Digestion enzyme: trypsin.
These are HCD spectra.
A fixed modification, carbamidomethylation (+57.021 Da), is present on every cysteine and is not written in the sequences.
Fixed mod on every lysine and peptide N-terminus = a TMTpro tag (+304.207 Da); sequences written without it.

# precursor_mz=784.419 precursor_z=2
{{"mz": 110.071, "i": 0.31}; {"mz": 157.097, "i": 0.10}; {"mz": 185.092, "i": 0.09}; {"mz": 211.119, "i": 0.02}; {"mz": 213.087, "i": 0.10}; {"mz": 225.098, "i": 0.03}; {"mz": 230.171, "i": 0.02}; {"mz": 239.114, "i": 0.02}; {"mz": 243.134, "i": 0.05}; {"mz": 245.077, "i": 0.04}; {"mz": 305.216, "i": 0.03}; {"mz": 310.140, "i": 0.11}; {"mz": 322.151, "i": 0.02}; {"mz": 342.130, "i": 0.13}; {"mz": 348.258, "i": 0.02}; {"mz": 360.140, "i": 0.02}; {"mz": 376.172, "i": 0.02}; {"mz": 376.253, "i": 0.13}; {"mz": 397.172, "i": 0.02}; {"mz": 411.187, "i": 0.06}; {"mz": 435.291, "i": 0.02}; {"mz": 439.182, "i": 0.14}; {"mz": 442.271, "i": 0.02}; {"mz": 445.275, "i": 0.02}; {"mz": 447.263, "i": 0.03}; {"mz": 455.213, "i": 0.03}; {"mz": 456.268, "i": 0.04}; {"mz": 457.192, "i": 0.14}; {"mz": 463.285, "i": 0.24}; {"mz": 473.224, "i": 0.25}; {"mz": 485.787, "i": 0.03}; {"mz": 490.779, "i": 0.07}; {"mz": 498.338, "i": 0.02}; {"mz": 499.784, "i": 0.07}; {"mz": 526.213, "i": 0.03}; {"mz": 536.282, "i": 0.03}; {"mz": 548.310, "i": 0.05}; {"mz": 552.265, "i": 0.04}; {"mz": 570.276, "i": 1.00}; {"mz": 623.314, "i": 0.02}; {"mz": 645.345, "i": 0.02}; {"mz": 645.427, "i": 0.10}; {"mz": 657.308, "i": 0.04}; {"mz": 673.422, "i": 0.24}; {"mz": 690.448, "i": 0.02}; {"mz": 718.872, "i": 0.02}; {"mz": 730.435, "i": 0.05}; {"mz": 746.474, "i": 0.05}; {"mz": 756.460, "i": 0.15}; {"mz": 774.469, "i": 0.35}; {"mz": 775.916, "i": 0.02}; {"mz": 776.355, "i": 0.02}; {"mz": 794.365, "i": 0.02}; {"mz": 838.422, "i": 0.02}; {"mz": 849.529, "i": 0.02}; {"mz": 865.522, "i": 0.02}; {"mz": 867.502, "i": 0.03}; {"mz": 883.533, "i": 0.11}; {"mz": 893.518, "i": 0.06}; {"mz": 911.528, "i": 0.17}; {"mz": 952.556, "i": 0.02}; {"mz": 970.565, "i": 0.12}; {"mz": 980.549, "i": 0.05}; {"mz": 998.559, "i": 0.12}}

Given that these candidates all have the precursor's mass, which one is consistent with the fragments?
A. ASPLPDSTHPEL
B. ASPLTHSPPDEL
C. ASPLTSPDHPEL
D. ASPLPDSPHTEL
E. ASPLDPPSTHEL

B, which is ASPLTHSPPDEL.

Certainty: 0.99
Ion assignments:
mz,ion
110.07,immonium H
157.10,int. SP-CO
185.09,int. SP
211.12,int. TH-CO
213.09,int. PD
225.10,int. HS
239.11,int. TH
243.13,y2-H2O
245.08,int. DE
305.22,tag ion
310.14,int. PPD
322.15,int. HSP
342.13,int. PDE
348.26,a1
376.17,y3
376.25,b1
397.17,int. SPPD
435.29,a2
439.18,int. PPDE
445.28,b2-H2O
447.26,b6-H2O 2+
455.21,y4-H2O
456.27,b6 2+
463.29,b2
473.22,y4
490.78,b7-H2O 2+
499.78,b7 2+
536.28,int. PLTHS
548.31,b8 2+
552.27,y5-H2O
570.28,y5
645.35,b10-H2O 2+
645.43,a4
657.31,y6
673.42,b4
718.87,b11 2+
746.47,a5
756.46,b5-H2O
774.47,b5
776.36,y7-H2O
794.37,y7
883.53,a6
893.52,b6-H2O
911.53,b6
970.57,a7
980.55,b7-H2O
998.56,b7